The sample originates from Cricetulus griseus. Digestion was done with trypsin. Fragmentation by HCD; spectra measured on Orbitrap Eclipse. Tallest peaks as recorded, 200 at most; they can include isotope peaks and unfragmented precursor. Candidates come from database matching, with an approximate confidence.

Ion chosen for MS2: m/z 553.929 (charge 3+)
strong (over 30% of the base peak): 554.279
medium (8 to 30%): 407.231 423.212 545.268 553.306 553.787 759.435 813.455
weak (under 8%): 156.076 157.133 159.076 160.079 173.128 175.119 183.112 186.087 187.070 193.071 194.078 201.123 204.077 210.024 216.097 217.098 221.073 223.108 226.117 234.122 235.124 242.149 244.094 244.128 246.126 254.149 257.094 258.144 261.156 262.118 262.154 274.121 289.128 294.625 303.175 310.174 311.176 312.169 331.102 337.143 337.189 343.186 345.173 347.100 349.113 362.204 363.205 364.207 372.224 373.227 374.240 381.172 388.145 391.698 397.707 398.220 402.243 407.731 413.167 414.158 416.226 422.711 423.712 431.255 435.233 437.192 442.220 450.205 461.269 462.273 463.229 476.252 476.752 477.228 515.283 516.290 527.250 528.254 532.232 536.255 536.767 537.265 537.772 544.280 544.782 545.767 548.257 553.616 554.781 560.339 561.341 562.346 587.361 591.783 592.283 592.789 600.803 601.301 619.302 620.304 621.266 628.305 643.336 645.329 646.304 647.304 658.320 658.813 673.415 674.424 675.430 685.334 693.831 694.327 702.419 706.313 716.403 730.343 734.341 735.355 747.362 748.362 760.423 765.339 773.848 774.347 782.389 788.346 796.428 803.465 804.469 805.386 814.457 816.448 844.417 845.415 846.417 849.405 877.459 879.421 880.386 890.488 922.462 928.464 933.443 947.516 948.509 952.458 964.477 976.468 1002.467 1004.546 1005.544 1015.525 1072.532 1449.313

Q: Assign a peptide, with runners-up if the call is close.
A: IC(cam)ADQGSDPEGNLRK (confident)

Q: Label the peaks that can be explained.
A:
y5	587.361
y6	716.403
y7	813.455
y7²⁺	407.231
y10	1072.532
y10²⁺	536.767
y11²⁺	600.803
y12²⁺	658.320
y13²⁺	693.831
y14²⁺	773.848
b2	274.121
y7-NH3	796.428
y11-NH3²⁺	592.283
y14-NH3²⁺	765.339
a2	246.126
prec-NH3³⁺	548.257
y7²⁺ 13C	407.731
y10²⁺ 13C	537.265
y11-NH3²⁺ 13C	592.789
y11²⁺ 13C	601.301
y13²⁺ 13C	694.327
y14²⁺ 13C	774.347
y7 13C	814.457

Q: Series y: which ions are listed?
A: y5, y6, y7, y10, y11, y12, y13 and y14.

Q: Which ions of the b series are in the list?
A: b2.